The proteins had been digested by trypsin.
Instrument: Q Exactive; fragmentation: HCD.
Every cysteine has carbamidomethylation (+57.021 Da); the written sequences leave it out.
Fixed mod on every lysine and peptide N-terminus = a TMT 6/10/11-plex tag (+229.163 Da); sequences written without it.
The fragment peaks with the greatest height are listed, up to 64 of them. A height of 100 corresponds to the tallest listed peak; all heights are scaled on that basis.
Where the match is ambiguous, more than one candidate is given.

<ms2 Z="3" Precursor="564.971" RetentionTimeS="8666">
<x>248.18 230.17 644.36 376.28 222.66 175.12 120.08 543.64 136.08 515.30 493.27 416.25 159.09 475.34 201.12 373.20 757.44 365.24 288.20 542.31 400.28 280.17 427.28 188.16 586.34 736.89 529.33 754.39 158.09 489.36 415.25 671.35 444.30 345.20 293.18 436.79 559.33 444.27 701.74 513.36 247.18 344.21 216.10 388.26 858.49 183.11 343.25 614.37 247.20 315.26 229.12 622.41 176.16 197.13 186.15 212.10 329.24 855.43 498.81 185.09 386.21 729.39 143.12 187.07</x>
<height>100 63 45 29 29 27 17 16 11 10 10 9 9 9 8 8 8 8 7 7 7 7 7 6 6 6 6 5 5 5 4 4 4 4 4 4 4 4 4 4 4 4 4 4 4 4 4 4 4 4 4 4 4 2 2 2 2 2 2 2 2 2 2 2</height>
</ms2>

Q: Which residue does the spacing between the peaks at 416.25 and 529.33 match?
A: The residue mass of leucine or isoleucine (L/I) is 113.08, which matches the gap of 113.08.

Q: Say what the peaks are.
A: 175.12: y1, 444.30: y3, 222.66: y3++, 559.33: y4, 280.17: y4++, 416.25: b1, 529.33: b2, 644.36: b3, 757.44: b4, 858.49: b5, 158.09: y1-NH3, 427.28: y3-NH3, 542.31: y4-NH3, 671.35: y5-NH3, 388.26: a1, 543.64: parent-CH4SO+++, 159.09: imm W, 230.17: intact tag

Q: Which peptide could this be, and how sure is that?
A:
- WIDLTM(ox)EDIRR	0.99